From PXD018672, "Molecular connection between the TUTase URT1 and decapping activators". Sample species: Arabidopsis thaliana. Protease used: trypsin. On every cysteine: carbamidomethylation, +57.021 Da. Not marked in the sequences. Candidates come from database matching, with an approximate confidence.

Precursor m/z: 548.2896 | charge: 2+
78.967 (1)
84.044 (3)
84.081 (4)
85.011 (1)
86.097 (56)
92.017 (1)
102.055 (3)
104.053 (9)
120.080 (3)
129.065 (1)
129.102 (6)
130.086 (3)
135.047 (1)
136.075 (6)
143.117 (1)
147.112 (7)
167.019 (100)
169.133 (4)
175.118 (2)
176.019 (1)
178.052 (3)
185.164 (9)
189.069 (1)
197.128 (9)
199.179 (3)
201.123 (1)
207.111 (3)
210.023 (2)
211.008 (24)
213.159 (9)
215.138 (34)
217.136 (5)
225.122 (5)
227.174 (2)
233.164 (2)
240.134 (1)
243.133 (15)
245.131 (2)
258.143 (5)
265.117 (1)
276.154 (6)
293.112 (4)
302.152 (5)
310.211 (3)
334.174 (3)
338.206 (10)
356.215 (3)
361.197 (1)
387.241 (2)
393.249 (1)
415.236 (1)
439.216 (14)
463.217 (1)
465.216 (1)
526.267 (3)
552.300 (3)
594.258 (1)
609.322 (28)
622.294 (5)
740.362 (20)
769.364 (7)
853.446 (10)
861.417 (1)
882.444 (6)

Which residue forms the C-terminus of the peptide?
It is lysine (K).

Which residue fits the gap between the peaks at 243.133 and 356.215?
Gap 113.082: leucine or isoleucine (L/I), residue mass 113.084.

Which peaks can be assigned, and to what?
84.044 (Imm-E-H2O), 84.081 (Imm-K-NH3), 86.097 (Imm-L/I), 102.055 (a1), 104.053 (Imm-M), 129.102 (y1-H2O), 130.086 (y1-NH3), 136.075 (Imm-Y), 147.112 (y1), 189.069 (int MG), 199.179 (int LL-CO), 215.138 (a2), 217.136 (int LM-CO), 225.122 (b2-H2O), 227.174 (int LL), 243.133 (b2), 245.131 (int LM), 258.143 (y2-H2O), 265.117 (int YE-CO), 276.154 (y2), 293.112 (int YE), 302.152 (int LMG), 334.174 (int GIY), 338.206 (b3-H2O), 356.215 (b3), 415.236 (int LLMG), 439.216 (y3), 463.217 (int GIYE), 465.216 (int MGIY), 526.267 (b5-H2O), 552.300 (y4), 609.322 (y5), 740.362 (y6), 853.446 (y7)

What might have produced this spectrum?
#1 ELLMGIYEK	0.99

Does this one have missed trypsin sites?
No missed cleavages.

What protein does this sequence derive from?
DEAD-box ATP-dependent RNA helicase 8 (RH8, Q8RXK6), residues 141 to 149; the same sequence is also encoded elsewhere (other genes: 3).

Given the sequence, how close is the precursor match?
theoretical_mz=548.2914; error=-3.2 ppm.

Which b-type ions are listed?
b2 and b3.